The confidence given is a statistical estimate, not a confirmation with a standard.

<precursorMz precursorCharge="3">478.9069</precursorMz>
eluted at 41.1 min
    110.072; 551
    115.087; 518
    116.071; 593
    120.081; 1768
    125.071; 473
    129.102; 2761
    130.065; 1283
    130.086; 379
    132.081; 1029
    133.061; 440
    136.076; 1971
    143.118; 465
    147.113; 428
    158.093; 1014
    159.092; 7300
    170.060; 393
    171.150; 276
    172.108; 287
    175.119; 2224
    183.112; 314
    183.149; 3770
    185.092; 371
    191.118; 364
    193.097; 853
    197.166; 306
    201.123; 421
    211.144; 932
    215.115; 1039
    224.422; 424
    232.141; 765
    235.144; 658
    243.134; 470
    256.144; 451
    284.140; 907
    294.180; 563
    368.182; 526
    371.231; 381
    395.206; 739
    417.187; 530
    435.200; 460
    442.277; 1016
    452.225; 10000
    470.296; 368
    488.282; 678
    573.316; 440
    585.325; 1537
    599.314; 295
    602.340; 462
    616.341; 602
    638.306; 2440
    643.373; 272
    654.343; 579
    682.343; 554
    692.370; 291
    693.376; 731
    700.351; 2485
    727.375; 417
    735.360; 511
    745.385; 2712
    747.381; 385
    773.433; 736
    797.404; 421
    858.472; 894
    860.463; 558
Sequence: KLEVDDPWGYGR
Probability: 50%
Alternative assignments: KIEVDDPWGYGR - 50%
These differ only by I and L, which have the same mass.
Measured neutral mass: 1433.699 Da
Labelled peaks (best match): 452.23 [y(4)], 159.09 [imm. W], 700.35 [b(6)], 638.31 [y(5)], 175.12 [y(1)], 136.08 [imm. Y], 585.33 [b(5)], 215.12 [y(2)-NH3], 158.09 [y(1)-NH3], 284.14 [int. PW], 232.14 [y(2)], 395.21 [y(3)], 682.34 [b(6)-H2O], 417.19 [y(7)-NH3(2+)], 368.18 [y(6)(2+)], 735.36 [y(6)], 243.13 [int. LE], 435.20 [y(4)-NH3], 256.14 [int. PW-CO], 797.40 [b(7)], 371.23 [b(3)], 470.30 [b(4)]

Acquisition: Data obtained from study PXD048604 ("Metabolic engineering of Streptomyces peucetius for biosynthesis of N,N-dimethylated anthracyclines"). Species of origin: Streptomyces peucetius subsp. caesius. Proteolysis: trypsin. Spectra were recorded on Q Exactive HF using HCD fragmentation.